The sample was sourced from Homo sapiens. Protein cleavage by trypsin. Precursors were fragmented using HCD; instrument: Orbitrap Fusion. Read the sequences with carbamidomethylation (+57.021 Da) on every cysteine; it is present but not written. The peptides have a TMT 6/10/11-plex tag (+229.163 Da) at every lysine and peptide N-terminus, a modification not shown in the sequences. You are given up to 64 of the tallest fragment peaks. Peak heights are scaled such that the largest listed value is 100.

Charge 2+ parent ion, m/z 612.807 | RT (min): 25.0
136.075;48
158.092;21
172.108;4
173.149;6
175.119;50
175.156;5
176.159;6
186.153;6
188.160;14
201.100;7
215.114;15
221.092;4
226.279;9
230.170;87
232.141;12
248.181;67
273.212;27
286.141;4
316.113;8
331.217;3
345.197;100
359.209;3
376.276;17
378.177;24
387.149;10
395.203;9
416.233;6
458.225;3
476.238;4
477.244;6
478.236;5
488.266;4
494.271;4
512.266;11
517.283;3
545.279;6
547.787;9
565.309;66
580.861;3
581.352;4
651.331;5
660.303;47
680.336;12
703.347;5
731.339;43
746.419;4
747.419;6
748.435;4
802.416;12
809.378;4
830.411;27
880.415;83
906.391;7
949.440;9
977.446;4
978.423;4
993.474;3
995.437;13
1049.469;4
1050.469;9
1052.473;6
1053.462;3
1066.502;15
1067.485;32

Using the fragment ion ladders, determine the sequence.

The 2+ precursor at m/z 612.807 corresponds to a neutral mass of 1223.599 Da.

y ions: C-terminus first, starting mass water plus a proton (19.018):
y1 175.119: +156.101 = R
y2 232.141: +57.022 = G
y3 395.203: +163.062 = Y
y4 494.271: +99.068 = V
y5 565.309: +71.038 = A
y6 680.336: +115.027 = D
y7 809.378: +129.042 = E
y8 880.415: +71.037 = A
Last y ion to whole peptide (MH+): 344.19 = D with the terminal +229.16

b series read N-terminus first; origin at a proton (1.007):
b1 345.197: +344.190 = D with the terminal +229.16
b2 416.233: +71.036 = A
b3 545.279: +129.046 = E
b4 660.303: +115.024 = D
b5 731.339: +71.036 = A
b6 830.411: +99.072 = V
b7 993.474: +163.063 = Y
Mass difference, last b ion to MH+ minus H2O: 213.12 = a gap, perhaps G + R, or N + V

The spectrum matches DAEDAVYGR, whose calculated mass is 1223.599 Da.

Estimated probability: 99%
Peak identities:
Imm-Y: 136.08
y1-NH3: 158.09
y1: 175.12
y2-NH3: 215.11
internal YG: 221.09
tag ion: 230.17
y2: 232.14
internal DAV: 286.14
internal AED: 316.11
b1: 345.20
y3-NH3: 378.18
internal AEDA: 387.15
y3: 395.20
b2: 416.23
y4-NH3: 477.24
y4: 494.27
a3: 517.28
b3: 545.28
y5: 565.31
b4: 660.30
y6: 680.34
a5: 703.35
b5: 731.34
a6: 802.42
y7: 809.38
b6: 830.41
y8: 880.42
b7: 993.47